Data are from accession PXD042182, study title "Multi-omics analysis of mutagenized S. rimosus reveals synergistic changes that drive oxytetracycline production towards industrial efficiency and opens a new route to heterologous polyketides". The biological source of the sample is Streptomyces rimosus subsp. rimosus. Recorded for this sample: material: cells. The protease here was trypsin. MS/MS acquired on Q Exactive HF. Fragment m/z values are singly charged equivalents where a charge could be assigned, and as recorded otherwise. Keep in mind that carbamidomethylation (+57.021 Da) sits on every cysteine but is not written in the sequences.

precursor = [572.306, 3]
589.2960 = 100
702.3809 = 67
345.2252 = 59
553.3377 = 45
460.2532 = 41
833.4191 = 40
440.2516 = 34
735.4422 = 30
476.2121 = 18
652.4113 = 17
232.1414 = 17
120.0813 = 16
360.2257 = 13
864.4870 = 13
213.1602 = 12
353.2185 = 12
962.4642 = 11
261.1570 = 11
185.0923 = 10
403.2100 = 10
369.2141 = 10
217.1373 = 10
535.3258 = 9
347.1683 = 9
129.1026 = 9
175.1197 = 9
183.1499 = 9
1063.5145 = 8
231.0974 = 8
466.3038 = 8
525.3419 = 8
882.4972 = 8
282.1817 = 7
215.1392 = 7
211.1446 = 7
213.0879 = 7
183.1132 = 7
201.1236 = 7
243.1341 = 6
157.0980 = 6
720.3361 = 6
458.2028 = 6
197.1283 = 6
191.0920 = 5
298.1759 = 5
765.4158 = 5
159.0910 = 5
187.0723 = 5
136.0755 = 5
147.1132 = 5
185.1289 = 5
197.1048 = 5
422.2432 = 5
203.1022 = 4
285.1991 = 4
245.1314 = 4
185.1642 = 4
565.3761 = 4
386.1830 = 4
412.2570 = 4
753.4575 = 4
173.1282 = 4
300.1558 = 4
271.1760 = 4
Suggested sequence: SPIAALVTEMLEDGRI
Posterior probability: 99%
Chemical formula: C74H127N19O25S
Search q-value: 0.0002
Organism: Streptomyces rimosus
Observed mass: 1713.896 Da
Labelled peaks:
m/z 345.2252: y3
m/z 460.2532: y4
m/z 589.2960: y5
m/z 702.3809: y6
m/z 833.4191: y7
m/z 962.4642: y8
m/z 1063.5145: y9
m/z 185.0923: b2
m/z 298.1759: b3
m/z 369.2141: b4
m/z 440.2516: b5
m/z 553.3377: b6
m/z 652.4113: b7
m/z 753.4575: b8
m/z 882.4972: b9
m/z 271.1760: y2-NH3
m/z 422.2432: b5-H2O
m/z 535.3258: b6-H2O
m/z 735.4422: b8-H2O
m/z 864.4870: b9-H2O
m/z 157.0980: a2
m/z 412.2570: a5
m/z 525.3419: a6
m/z 173.1282: int(VT-CO)
m/z 183.1132: int(VT-H2O)
m/z 183.1499: int(PI-CO)
m/z 185.1289: int(IA)
m/z 185.1642: int(LV-CO)
m/z 201.1236: int(VT)
m/z 203.1022: int(TE-CO)
m/z 211.1446: int(PI)
m/z 213.0879: int(TE-H2O)
m/z 213.1602: int(LV)
m/z 215.1392: int(LE-CO)
m/z 217.1373: int(ML-CO)
m/z 231.0974: int(TE)
m/z 243.1341: int(LE)
m/z 245.1314: int(ML)
m/z 282.1817: int(PIA)
m/z 353.2185: int(PIAA)
m/z 458.2028: int(EDGR)
m/z 466.3038: int(PIAAL)
m/z 565.3761: int(PIAALV)